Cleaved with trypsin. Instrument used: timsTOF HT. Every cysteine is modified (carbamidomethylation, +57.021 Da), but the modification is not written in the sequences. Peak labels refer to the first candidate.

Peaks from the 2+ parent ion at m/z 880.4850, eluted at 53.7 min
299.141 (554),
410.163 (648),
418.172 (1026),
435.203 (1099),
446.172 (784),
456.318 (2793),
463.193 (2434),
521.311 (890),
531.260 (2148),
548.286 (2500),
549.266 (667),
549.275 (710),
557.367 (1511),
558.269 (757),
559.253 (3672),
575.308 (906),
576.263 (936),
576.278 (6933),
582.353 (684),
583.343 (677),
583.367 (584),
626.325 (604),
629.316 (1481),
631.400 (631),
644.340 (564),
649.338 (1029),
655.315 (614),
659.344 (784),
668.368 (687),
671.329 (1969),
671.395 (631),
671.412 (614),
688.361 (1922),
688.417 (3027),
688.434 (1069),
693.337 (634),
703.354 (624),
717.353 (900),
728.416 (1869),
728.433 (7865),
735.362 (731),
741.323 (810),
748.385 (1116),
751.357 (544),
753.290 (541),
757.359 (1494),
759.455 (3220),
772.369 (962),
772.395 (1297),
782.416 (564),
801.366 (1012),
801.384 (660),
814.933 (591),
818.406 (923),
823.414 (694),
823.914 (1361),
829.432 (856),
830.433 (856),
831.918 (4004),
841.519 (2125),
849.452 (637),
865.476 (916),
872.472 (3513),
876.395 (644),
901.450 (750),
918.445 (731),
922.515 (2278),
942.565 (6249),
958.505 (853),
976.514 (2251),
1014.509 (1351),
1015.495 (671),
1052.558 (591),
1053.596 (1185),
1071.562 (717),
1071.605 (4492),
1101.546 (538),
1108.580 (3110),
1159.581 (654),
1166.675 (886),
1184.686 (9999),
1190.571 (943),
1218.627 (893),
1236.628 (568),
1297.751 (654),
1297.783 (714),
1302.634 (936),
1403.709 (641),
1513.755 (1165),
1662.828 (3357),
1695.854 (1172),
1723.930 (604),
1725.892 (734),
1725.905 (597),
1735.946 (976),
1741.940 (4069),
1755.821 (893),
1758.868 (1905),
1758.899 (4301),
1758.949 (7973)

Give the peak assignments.
  456.318 y4
  557.367 y5
  671.412 y6
  728.433 y7
  841.519 y8
  942.565 y9
  1071.605 y10
  1184.686 y11
  1297.783 y12
  463.193 b4
  576.278 b5
  818.406 b7
  1053.596 y10-H2O
  1166.675 y11-H2O
  446.172 b4-NH3
  558.269 b5-H2O
  559.253 b5-NH3
  801.384 b7-NH3
  901.450 b8-H2O
  1071.562 b10-H2O
  435.203 a4
  548.286 a5

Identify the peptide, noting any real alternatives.
YANNILETIGNTPLVK [0.99]

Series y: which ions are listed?
y4, y5, y6, y7, y8, y9, y10, y11 and y12.

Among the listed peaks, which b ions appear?
b4, b5 and b7.

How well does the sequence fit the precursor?
m/z (calc) = 880.4831; error = +2.2 ppm.